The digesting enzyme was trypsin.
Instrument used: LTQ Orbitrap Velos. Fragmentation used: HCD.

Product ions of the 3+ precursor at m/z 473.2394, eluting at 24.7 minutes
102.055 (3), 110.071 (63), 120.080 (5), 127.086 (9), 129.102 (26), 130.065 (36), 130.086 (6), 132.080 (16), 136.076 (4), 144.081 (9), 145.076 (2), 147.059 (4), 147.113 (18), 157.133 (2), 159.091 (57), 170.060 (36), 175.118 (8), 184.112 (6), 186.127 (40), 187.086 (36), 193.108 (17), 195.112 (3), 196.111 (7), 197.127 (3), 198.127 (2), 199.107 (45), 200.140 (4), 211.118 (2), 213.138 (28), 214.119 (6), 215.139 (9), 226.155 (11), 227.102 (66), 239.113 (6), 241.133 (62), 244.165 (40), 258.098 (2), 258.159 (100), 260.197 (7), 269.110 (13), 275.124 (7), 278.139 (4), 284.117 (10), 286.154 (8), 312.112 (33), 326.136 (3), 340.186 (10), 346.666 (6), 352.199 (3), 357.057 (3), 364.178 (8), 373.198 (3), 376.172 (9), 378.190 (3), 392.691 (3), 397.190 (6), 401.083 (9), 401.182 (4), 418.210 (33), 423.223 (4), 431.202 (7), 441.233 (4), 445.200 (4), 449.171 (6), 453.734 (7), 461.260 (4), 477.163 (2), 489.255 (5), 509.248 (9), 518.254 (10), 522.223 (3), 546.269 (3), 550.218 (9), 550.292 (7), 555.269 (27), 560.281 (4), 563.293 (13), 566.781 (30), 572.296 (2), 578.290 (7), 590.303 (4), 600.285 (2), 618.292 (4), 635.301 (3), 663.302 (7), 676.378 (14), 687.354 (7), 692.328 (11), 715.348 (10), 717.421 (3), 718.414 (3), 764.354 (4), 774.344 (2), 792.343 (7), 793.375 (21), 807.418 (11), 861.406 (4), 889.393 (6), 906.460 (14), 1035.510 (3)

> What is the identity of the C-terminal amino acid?
The residue is lysine (K).

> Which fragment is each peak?
147.113 y1
244.165 y2
418.210 y3
555.269 y4
278.139 y4++
692.328 y5
346.666 y5++
793.375 y6
397.190 y6++
906.460 y7
453.734 y7++
1035.510 y8
518.254 y8++
566.781 y9++
378.190 y9+++
286.154 b2
129.102 y1-H2O
130.086 y1-NH3
226.155 y2-H2O
401.182 y3-NH3
509.248 y8-H2O++
258.159 a2
340.186 internal PEI
352.199 internal ITH
376.172 internal THH
441.233 internal PEIT
449.171 internal HHC[Propionamide]
489.255 internal ITHH
550.218 internal THHC[Propionamide]
578.290 internal PEITH
715.348 internal PEITHH
102.055 E immonium
110.071 H immonium
159.091 W immonium

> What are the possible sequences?
1. WVPEITHHC[Propionamide]PK [90%]